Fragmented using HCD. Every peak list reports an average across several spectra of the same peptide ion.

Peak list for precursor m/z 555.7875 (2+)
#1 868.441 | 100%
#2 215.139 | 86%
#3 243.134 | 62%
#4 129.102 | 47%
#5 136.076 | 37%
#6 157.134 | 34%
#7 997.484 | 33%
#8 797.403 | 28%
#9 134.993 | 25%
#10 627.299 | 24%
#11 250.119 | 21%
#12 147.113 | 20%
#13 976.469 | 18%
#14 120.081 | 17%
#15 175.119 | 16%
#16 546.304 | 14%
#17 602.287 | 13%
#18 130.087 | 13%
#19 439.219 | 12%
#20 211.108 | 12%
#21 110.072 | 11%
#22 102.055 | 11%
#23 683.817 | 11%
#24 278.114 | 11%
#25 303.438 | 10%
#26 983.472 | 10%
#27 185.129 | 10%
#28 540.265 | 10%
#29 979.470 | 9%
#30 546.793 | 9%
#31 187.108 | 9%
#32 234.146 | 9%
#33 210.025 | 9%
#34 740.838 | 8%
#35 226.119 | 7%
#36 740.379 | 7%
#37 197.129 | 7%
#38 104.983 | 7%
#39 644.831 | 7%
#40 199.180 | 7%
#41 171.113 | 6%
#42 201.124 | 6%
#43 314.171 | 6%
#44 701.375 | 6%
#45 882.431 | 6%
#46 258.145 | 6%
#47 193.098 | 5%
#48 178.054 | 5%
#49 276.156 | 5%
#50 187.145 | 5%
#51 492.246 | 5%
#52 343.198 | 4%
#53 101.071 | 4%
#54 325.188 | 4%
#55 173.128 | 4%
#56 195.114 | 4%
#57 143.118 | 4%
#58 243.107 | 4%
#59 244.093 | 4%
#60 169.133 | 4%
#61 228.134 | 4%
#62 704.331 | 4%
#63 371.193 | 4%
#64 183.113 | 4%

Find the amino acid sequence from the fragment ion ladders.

A neutral mass of 1109.560 Da follows from the precursor at m/z 555.7875 with charge 2+.

With water plus a proton (19.018) as the starting point, the y ladder from the C-terminus reads:
y1 147.113: +128.095 = K
y2 276.156: +129.043 = E
y3 439.219: +163.063 = Y
y4 540.265: +101.046 = T
y5 627.299: +87.034 = S
y6 740.379: +113.080 = L/I
y7 797.403: +57.024 = G
y8 868.441: +71.038 = A
y9 997.484: +129.043 = E
Final y -> MH+: 113.08 = L/I

The b ladder begins at 1.007 (a proton) and is read from the N-terminus:
b2 243.134: +242.127 = tentatively E + L/I, or K + N, order unknown
b3 314.171: +71.037 = A
b4 371.193: +57.022 = G

Record: peptide IEAGLSTYEK, matched; mass 1109.560 Da, calculated. Note that the steps do not separate L from I.

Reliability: 99%
Annotated peaks: y1 at 147.113 | y2 at 276.156 | y3 at 439.219 | y4 at 540.265 | y5 at 627.299 | y6 at 740.379 | y7 at 797.403 | y8 at 868.441 | y9 at 997.484 | b2 at 243.134 | b3 at 314.171 | b4 at 371.193 | y1-H2O at 129.102 | y1-NH3 at 130.087 | y2-H2O at 258.145 | y9-H2O at 979.470 | a2 at 215.139 | a4 at 343.198 | internal-GL-CO at 143.118 | internal-GL at 171.113 | internal-LS-CO at 173.128 | internal-LS-H2O at 183.113 | internal-LS at 201.124 | Imm-E at 102.055 | Imm-Y at 136.076